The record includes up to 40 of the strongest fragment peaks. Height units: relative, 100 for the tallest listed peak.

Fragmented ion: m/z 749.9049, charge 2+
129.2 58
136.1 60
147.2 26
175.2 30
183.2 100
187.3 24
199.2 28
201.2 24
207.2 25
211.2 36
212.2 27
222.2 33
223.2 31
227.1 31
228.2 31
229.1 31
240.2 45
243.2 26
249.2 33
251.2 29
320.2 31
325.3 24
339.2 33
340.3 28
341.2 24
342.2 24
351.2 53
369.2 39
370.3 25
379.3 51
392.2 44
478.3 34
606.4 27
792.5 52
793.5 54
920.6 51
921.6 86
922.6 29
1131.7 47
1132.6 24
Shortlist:
* [Gln->pyro-Glu]-QKEPIQSVQVFGR | 99%
Mods: cyclisation to pyroglutamate on the N-terminus
Mass error: +0.8 ppm
Cleavages seen: 8 of 12
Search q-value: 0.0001
Taxon: Apis mellifera
Neutral mass: 1497.795 Da
Residues the ladder does not order: Q1-K2, P4-I5, S7-V8, F11-G12
Explained peaks:
  175.2 y1
  222.2 b2-H2O
  240.2 b2
  351.2 b3-H2O
  369.2 b3
  379.3 y3
  478.3 y4
  606.4 y5
  792.5 y7
  920.6 y8

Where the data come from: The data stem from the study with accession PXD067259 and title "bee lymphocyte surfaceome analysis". Taxon: Apis mellifera. Hemolymph hemocytes pelleted, washed with EDTA-DPBS or EDTA-ABC, cell-surface shaving with trypsin 1 h at 37°C, supernatant further digested 16 h, Omix tip cleanup; nano LC (uPAC column) on Orbitrap Exploris 240, 60 min DDA shotgun. Conditions of this sample: material: hemocytes; extract: cell-surface tryptic shaving peptides. Enzymatic digestion was performed using trypsin. Instrument = Orbitrap Exploris 240; fragmentation = HCD. Fragment masses are of low resolution, good to about 0.5 m/z.